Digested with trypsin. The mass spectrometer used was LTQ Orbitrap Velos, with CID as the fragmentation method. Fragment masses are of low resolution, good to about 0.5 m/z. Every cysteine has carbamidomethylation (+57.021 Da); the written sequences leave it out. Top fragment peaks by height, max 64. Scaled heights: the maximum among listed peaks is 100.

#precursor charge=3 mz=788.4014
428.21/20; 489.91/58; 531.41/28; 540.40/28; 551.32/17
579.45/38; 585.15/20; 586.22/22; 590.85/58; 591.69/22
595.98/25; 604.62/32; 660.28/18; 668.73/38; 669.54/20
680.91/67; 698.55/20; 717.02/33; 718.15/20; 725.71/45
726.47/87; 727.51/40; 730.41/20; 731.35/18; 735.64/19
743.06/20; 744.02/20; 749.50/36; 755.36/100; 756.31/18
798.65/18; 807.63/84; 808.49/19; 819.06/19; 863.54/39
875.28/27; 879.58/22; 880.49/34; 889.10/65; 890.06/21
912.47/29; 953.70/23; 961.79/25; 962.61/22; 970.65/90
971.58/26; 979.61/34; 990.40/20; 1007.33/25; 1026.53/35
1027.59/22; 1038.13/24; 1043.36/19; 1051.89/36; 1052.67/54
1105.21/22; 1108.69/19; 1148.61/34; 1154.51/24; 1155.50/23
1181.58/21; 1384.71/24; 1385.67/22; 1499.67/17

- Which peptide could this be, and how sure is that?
  * RPVIIFHDTEENYYYYIK 90%

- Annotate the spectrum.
  b8++ (489.91); b9-H2O++ (531.41); b9++ (540.40); b5 (579.45); y4 (586.22); b10-H2O++ or y13+++ (595.98); b10++ (604.62); a6 (698.55); b6 or b12++ (726.47); y5 (749.50); b7 (863.54); b14-H2O++ (880.49); y6 (912.47); y7 (1026.53); y7 isotope (1027.59); b16++ (1052.67)

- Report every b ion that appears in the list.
  b5, b7, b8, b9, b10 and b16.

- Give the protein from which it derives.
  Uncharacterized protein (mhp537, Q600B9, Mesomycoplasma hyopneumoniae), residues 30 to 47.

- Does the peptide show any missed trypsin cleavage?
  Zero missed sites.

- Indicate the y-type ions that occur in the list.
  y4, y5, y6 and y7.